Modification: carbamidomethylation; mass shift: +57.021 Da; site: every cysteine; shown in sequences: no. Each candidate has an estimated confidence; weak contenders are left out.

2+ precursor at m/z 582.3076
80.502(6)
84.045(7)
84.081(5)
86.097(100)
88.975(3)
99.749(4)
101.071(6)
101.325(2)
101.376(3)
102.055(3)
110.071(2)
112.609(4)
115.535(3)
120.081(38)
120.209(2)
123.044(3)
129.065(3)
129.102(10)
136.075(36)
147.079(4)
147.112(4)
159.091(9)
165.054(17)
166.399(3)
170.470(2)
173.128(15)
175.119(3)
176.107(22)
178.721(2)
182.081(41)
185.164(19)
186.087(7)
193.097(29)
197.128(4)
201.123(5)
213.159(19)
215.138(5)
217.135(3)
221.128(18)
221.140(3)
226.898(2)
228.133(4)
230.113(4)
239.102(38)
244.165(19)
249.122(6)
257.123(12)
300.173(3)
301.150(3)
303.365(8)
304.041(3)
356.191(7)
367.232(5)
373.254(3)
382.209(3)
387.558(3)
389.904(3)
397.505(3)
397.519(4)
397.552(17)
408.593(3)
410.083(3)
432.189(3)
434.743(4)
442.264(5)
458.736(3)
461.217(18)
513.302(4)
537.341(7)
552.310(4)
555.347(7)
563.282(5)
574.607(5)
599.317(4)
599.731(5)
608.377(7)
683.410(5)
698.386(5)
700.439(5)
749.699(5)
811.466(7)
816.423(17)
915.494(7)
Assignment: FTVGTDWLPK
Estimated confidence: very likely
PTMs: none
Molecular formula: C56H82N12O15
Precursor mass error: -1.4 ppm
Explained intensity: 31%
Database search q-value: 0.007
Species: Schistosoma mansoni
Stretches of unproven order: F1-T2, G4-L8
Explained peaks:
- 147.112: y(1)
- 244.165: y(2)
- 816.423: y(7)
- 915.494: y(8)
- 249.122: b(2)
- 129.102: y(1)-H2O
- 221.128: a(2)
- 84.081: immonium K-NH3
- 86.097: immonium L/I
- 120.081: immonium F
- 159.091: immonium W

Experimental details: Sample source (organism): Schistosoma mansoni. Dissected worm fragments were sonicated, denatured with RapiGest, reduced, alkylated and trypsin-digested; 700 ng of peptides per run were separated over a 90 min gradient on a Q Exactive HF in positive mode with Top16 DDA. Conditions of this sample: material: esophageal fragment of adult worm; time: adult, 45 days after mouse infection. Proteins were cut into peptides with trypsin. Acquisition instrument: Q Exactive HF.